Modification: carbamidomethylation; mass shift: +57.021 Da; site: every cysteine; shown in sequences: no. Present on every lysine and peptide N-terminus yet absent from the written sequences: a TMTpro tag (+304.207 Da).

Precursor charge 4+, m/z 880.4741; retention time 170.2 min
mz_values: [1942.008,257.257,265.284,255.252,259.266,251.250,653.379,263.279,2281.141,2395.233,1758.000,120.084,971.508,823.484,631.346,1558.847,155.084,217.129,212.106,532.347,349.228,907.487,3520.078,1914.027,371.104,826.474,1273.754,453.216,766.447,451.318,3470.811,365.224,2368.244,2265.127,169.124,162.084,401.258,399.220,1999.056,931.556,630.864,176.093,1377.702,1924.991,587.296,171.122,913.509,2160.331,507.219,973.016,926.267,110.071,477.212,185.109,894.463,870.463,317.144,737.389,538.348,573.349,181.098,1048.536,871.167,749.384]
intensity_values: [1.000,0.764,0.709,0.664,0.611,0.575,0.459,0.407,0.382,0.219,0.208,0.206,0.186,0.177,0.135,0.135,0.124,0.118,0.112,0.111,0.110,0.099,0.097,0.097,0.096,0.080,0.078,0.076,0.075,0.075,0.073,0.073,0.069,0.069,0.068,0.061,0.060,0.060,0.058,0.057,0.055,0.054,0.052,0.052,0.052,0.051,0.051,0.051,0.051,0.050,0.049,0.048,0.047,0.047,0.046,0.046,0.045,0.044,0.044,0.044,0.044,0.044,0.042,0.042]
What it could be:
  NIFSFFLNRDPTGQPGGELMLGGIDSK, probable
Chemical formula: C146[13C]14H250N36[15N]4O46S
Calculated mass: 3517.8525 Da
Precursor mass error: +4.2 ppm
Share of listed intensity explained: 29%
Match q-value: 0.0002
Protein: Cathepsin D (Ctsd, G3I4W7)
Protein's organism: Cricetulus griseus
Precursor neutral mass: 3517.867 Da
Residues whose order the peaks leave open: N1-I2, F3-S4, F6-D10, P11-G13, P15-G16, G17-L19, M20-G22, G23-I24
Peak assignments:
451.318  y1
532.347  b2
538.348  y2
653.379  y3
766.447  b4
823.484  y5
870.463  b12-NH3^2
907.487  b13^2
913.509  b5
971.508  b14^2
1048.536  b16^2
1558.847  b10
1914.027  a14
1924.991  b14-NH3
1942.008  b14
2265.127  b18-NH3
2395.233  b19

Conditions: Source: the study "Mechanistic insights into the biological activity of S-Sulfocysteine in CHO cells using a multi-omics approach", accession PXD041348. Derived from Cricetulus griseus. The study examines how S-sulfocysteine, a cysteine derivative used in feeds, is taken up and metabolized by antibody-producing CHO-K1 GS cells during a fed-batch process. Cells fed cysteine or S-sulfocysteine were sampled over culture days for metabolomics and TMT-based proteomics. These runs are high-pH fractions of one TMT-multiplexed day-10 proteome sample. Sample details: run type: fraction series; strain: CHO-K1 GS; material: cells; extract: tryptic peptides, high pH reversed-phase fraction; fraction: fraction 4. The proteins had been digested by trypsin. Acquisition was done on timsTOF Pro.